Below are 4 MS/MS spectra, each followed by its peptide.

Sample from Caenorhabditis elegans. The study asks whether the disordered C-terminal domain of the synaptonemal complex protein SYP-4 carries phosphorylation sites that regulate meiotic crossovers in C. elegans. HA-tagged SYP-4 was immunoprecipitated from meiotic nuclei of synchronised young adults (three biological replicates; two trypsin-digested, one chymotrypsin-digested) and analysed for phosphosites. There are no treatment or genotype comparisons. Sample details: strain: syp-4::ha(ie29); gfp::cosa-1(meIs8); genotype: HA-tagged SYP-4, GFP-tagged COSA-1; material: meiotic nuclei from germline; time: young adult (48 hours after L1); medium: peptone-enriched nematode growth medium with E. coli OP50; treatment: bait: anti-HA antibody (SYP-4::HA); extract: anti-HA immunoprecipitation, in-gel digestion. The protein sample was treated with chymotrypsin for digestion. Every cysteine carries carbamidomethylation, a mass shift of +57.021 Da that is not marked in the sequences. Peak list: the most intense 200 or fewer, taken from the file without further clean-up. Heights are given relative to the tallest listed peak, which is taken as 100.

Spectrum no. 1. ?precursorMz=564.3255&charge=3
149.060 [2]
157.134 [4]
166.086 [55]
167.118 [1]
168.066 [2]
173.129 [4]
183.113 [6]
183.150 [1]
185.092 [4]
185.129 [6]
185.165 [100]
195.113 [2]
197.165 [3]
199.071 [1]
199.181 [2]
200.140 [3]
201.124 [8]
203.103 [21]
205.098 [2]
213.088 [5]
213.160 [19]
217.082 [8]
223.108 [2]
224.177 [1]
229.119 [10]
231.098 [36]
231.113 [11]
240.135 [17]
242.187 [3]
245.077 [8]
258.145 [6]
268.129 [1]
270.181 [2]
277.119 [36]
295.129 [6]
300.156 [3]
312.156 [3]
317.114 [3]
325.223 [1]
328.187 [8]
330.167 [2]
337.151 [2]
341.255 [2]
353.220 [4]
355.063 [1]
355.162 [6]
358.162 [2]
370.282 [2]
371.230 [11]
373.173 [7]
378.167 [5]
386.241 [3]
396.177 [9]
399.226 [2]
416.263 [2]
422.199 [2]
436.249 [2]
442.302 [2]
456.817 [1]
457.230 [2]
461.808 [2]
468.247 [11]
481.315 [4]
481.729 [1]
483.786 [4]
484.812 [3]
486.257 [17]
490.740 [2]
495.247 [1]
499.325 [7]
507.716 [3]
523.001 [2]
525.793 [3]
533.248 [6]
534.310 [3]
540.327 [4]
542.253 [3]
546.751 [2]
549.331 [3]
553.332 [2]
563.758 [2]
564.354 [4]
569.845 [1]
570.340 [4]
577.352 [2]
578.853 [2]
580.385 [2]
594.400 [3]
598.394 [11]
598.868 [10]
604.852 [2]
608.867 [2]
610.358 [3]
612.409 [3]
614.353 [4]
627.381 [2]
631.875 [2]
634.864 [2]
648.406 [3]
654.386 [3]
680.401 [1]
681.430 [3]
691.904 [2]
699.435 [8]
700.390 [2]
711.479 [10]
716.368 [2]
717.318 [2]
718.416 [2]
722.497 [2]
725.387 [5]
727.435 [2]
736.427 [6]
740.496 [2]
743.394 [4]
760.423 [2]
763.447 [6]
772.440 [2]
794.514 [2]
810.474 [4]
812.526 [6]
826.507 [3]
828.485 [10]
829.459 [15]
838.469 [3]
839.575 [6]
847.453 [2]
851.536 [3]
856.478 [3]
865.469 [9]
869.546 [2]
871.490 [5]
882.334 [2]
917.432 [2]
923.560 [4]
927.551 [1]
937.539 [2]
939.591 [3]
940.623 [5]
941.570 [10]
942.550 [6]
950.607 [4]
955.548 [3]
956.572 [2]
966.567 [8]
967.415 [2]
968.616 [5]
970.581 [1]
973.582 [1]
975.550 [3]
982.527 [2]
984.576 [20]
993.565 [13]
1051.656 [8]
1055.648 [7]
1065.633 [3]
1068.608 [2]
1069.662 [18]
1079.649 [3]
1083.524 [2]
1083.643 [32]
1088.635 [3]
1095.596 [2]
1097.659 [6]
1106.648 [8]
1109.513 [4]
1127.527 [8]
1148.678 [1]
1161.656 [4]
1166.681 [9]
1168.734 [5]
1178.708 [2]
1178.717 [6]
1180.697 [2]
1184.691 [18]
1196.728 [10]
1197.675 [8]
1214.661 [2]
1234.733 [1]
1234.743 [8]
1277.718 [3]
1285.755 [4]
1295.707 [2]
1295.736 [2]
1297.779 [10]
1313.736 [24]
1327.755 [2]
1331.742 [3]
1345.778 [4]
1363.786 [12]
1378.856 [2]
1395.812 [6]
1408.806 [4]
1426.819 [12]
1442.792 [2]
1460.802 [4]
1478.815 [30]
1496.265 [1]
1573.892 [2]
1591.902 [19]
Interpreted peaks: 166.086: y1 +F, 295.129: y2 +E, 396.177: y3 +T, 495.247: y4 +V, 736.427: y6 +KL, 865.469: y7 +E, 993.565: y8 +K, 1106.648: y9 +L, 1234.743: y10 +K, 1363.786: y11 +E, 1478.815: y12 +D, 1591.902: y13 +I, 213.160: b2 +VI, 328.187: b3 +D, 457.230: b4 +E, 826.507: b7 +KLK, 955.548: b8 +E, 1083.643: b9 +K, 1196.728: b10 +L, 598.868: b10^2, 648.406: b11^2 +V, 763.447: b13^2 +TE, 277.119: y2-H2O, 378.167: y3-H2O, 718.416: y6-H2O, 847.453: y7-H2O, 975.550: y8-H2O, 1088.635: y9-H2O, 608.867: y10-H2O^2, 1345.778: y11-H2O, 1460.802: y12-H2O, 1573.892: y13-H2O, 680.401: b6-H2O, 937.539: b8-H2O, 1065.633: b9-H2O, 1178.717: b10-H2O, 185.165: a2, 927.551: a8, 1055.648: a9, 1168.734: a10, 173.129: int. VT-CO, 183.113: int. VT-H2O, 201.124: int. VT, 203.103: int. TE-CO, 213.088: int. TE-H2O, 217.082: int. DE-CO, 229.119: int. ID, 231.098: int. TE, 240.135: int. EK-H2O, 242.187: int. KL, 245.077: int. DE, 258.145: int. EK, 312.156: int. VTE-H2O, 330.167: int. VTE, 341.255: int. KLV, 353.220: int. EKL-H2O, 355.162: int. DEK-H2O, 358.162: int. IDE, 370.282: int. KLK, 371.230: int. EKL, 373.173: int. DEK, 386.241: int. KEK, 442.302: int. KLVT, 486.257: int. IDEK, 499.325: int. EKLK
Hits:
1. VIDEKLKEKLVTEF 0.99
Modifications: none; Elemental formula: C78H131N17O24; Cleavages seen: 13 of 13; Cleavage: one end was not made by the enzyme

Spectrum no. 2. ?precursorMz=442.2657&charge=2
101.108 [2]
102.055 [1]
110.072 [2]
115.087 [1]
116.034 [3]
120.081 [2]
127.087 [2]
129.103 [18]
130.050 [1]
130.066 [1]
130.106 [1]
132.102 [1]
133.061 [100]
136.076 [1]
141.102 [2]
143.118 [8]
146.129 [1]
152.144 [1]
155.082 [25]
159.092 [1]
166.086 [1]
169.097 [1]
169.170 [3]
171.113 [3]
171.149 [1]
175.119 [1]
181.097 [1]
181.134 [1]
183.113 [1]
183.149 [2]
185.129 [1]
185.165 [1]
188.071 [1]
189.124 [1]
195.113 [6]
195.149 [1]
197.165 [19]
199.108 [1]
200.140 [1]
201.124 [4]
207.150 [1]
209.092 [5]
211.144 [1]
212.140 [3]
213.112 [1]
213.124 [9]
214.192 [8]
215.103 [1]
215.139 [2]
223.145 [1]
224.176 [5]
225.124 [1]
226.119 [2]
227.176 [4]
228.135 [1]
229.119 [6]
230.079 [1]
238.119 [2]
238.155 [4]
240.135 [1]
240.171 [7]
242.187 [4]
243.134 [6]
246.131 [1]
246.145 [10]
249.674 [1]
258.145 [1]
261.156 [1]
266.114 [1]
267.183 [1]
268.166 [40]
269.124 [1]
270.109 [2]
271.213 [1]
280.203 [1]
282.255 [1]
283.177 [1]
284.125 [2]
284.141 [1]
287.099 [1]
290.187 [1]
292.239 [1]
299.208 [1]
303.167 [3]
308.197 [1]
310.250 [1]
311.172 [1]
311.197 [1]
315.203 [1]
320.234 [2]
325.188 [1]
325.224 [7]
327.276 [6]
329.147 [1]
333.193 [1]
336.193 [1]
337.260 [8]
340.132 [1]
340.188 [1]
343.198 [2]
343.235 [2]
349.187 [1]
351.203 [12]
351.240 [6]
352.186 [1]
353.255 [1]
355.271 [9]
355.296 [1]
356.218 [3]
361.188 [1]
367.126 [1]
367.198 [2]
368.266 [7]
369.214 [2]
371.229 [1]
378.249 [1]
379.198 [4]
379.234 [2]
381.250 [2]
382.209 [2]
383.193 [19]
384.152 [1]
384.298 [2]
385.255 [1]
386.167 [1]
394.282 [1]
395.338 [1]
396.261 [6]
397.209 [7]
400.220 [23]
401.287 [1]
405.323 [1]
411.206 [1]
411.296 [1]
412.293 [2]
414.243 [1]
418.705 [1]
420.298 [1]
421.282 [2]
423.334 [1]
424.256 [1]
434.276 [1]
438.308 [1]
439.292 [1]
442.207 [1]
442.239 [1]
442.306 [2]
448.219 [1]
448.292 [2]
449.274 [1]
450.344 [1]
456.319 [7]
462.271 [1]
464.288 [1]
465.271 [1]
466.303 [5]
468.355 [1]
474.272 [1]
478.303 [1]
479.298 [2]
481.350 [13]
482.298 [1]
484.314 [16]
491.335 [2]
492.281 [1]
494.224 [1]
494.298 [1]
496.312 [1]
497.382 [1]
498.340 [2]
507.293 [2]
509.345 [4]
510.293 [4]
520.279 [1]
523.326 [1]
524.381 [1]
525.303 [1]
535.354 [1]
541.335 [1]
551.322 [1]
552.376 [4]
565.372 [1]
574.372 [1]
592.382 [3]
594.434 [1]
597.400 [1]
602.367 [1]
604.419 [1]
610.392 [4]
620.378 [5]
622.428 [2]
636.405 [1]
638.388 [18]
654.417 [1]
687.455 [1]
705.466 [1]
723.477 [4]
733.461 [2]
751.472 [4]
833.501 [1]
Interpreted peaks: 133.061: y1 +N, 246.145: y2 +L, 303.167: y3 +G, 400.220: y4 +P, 242.187: b2 +KI, 355.271: b3 +L, 484.314: b4 +E, 638.388: b6 +PG, 751.472: b7 +L, 116.034: y1-NH3, 228.135: y2-H2O, 229.119: y2-NH3, 382.209: y4-H2O, 383.193: y4-NH3, 224.176: b2-H2O, 337.260: b3-H2O, 466.303: b4-H2O, 620.378: b6-H2O, 733.461: b7-H2O, 101.108: a1, 214.192: a2, 327.276: a3, 456.319: a4, 610.392: a6, 723.477: a7, 127.087: int. PG-CO, 143.118: int. GL-CO, 155.082: int. PG, 171.113: int. GL, 215.139: int. LE-CO, 225.124: int. LE-H2O, 227.176: int. IL, 243.134: int. LE, 266.114: int. EPG-H2O, 268.166: int. PGL, 284.125: int. EPG, 340.188: int. LEP, 356.218: int. ILE, 397.209: int. LEPG, 102.055: imm(E)
Hits:
1. KILEPGLN 0.99
Modifications: none; Elemental formula: C40H70N10O12; Cleavages seen: 6 of 7; Cleavage: one end was not made by the enzyme

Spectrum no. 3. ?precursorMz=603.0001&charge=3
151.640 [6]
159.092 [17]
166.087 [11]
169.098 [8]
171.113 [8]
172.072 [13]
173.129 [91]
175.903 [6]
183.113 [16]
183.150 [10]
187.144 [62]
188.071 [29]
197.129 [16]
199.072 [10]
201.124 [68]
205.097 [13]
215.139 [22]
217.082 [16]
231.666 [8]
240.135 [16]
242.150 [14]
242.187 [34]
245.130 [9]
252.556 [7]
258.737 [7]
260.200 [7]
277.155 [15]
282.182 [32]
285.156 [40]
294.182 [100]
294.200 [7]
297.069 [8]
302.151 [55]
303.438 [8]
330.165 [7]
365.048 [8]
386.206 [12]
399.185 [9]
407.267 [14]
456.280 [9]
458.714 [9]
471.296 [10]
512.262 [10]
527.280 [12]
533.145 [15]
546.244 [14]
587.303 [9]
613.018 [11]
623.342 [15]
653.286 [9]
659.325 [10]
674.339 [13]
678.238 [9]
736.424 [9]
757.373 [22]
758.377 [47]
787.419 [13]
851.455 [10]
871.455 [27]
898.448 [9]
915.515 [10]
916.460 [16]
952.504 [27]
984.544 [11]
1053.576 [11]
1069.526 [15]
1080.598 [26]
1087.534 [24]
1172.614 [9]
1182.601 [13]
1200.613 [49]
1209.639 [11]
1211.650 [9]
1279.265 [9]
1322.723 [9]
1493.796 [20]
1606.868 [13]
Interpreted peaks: 166.087: y1 +F, 294.182: y2 +K, 407.267: y3 +I, 623.342: y5 +SE, 736.424: y6 +L, 851.455: y7 +D, 952.504: y8 +T, 1080.598: y9 +K, 1209.639: y10 +E, 1322.723: y11 +L, 1493.796: y13 +GN, 1606.868: y14 +I, 201.124: b2 +VT, 277.155: y2-NH3, 183.113: b2-H2O, 527.280: b10-H2O^2, 173.129: a2, 285.156: int. IGN, 330.165: int. TDL, 386.206: int. TIGN
Hits:
1. VTIGNLEKTDLSEIKF 0.99
Modifications: none; Elemental formula: C81H135N19O27; Cleavages seen: 12 of 15; Cleavage: one end was not made by the enzyme

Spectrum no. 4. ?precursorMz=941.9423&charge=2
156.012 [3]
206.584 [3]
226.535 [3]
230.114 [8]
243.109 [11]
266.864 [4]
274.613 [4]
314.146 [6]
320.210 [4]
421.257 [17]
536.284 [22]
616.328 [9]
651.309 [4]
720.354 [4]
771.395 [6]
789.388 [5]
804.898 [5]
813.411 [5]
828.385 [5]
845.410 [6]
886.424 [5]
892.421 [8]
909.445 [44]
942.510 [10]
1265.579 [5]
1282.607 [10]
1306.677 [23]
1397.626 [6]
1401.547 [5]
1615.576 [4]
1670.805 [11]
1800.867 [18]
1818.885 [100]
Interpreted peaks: 421.257: y3 +RVF, 536.284: y4 +D, 651.309: y5 +D, 1306.677: y10, 243.109: b2 +NQ, 314.146: b3 +A, 1282.607: b11-CH4SO, 1397.626: b12-CH4SO, 909.445: prec-CH4SO^2
Hits:
1. NQAM(+15.99)DEEIKRDDRVF with an M+1 precursor 0.90
Modifications: oxidation on M4; Elemental formula: C77H124N24O29S; Cleavages seen: 6 of 14